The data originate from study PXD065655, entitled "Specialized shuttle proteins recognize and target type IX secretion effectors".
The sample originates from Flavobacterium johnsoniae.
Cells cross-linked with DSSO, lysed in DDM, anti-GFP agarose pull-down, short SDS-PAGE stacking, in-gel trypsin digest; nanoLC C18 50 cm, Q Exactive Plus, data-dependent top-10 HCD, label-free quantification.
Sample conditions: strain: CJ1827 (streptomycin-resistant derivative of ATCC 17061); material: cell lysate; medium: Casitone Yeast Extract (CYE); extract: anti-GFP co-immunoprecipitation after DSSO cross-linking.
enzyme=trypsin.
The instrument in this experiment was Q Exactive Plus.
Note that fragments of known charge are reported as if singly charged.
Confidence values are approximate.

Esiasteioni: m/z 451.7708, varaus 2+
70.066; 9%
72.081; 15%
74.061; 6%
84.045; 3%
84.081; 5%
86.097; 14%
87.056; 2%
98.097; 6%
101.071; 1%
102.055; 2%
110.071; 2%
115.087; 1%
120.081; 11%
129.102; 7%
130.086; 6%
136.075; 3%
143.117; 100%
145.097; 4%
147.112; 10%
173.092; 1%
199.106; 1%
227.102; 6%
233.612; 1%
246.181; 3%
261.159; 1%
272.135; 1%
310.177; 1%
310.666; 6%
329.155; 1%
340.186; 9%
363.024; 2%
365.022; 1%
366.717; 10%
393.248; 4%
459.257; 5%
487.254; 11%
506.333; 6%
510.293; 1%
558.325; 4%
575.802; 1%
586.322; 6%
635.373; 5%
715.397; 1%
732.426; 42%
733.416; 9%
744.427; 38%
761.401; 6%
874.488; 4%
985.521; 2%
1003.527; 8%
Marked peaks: immonium P (70.066), immonium V (72.081), immonium E-H2O (84.045), immonium K-NH3 (84.081), immonium L/I (86.097), immonium E (102.055), immonium F (120.081), y1-H2O (129.102), y1-NH3 (130.086), a1 (143.117), y1 (147.112), PE-CO internal (199.106), PE internal (227.102), y2 (246.181), LF internal (261.159), PEL internal (340.186), y6 2+ (366.717), y3 (393.248), PELF internal (487.254), y4 (506.333), b4 (510.293), PELFV internal (586.322), y5 (635.373), y6-NH3 (715.397), y6 (732.426)
Call: [+57.0215]-LPELFVK
Confidence: fairly high
Other possibilities: none close
Molecular formula: C44H71N9O11
Calculated monoisotopic mass: 901.5273 Da
Mass error: -0.3 ppm
Intensity explained: 71%
Backbone bonds with an ion: 6 of 6
Taxon: Flavobacterium johnsoniae